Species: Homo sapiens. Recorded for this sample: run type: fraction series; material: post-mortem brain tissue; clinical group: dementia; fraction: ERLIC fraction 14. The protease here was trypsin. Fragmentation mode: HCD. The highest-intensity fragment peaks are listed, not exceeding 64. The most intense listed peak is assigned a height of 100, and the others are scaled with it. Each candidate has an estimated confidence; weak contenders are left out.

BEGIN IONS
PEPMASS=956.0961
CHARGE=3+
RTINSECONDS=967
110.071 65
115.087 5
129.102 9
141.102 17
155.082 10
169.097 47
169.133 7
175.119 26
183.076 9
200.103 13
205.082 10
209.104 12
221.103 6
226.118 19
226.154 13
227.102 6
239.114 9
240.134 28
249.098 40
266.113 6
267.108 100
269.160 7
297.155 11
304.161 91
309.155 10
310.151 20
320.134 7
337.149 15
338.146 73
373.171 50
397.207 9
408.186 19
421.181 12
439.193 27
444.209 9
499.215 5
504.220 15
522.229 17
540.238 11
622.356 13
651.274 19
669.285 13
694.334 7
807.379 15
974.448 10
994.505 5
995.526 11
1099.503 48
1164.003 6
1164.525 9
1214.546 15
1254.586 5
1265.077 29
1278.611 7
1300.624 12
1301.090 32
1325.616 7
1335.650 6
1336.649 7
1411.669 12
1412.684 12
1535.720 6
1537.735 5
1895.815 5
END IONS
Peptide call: [+42.0106]-SHATTEPEQTEPEQREPTPYPDER
Match confidence: 0.90
Modifications: acetylation on the N-terminus | Calculated monoisotopic mass: 2865.2689 Da | Order taken from the database: S1-H2, P7-E11, P12-E13, Q14-E16, P17-D22
Fragment ions: 110.071 imm H, 175.119 y1, 209.104 int HA, 227.102 int EP, 239.114 a2, 249.098 b2-H2O, 267.108 b2, 304.161 y2, 310.151 a3, 320.134 b3-H2O, 338.146 b3, 421.181 b4-H2O, 439.193 b4, 499.215 y4-NH3, 522.229 b5-H2O, 540.238 b5, 651.274 b6-H2O, 669.285 b6, 694.334 y11 2+, 807.379 y13 2+, 974.448 y8, 1099.503 y18 2+, 1214.546 y20 2+, 1265.077 y21 2+